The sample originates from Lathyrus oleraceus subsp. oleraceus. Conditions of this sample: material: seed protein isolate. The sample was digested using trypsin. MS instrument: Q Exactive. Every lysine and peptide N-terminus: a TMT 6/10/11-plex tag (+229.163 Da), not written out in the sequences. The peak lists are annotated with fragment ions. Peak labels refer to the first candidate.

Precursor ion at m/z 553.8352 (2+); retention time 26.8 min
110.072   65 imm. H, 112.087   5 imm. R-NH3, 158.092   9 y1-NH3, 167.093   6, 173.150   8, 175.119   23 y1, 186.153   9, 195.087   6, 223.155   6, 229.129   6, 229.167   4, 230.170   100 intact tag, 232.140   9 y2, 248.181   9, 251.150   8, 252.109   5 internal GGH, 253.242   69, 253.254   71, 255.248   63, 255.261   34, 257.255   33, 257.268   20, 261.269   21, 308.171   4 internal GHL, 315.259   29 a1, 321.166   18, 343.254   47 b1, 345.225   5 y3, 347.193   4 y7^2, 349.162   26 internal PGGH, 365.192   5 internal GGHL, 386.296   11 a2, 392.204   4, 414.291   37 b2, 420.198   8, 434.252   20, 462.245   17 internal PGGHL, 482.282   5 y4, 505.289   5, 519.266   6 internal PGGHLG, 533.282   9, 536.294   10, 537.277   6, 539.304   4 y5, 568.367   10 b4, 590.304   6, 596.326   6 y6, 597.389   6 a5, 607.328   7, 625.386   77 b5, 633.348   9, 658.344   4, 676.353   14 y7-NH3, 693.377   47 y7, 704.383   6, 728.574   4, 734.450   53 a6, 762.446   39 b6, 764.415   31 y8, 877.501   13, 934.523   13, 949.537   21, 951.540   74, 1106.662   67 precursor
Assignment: LAPGGHLGR
Estimated probability: 99%
PTMs: only the fixed ones; Calculated mass: 1105.6559 Da; Matched intensity: 56%; Backbone bonds with an ion: 8 of 8; Measured neutral mass: 1105.656 Da